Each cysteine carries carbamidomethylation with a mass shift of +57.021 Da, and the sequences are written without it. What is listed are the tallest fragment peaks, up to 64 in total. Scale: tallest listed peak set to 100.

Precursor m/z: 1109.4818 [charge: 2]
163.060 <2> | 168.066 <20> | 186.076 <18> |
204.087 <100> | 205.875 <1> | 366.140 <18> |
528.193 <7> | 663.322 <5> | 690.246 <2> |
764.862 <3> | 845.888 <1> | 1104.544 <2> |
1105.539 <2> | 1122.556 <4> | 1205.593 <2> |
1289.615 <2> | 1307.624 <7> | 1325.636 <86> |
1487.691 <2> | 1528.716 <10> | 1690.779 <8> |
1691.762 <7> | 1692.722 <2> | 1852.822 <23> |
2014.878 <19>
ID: unknown

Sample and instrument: Source species: Mus musculus. Sample details: strain: C57BL/6N; extract: nuclear lysate immunoprecipitation. Digestion was done with trypsin. Acquisition details: instrument Orbitrap Exploris 480, fragmentation HCD.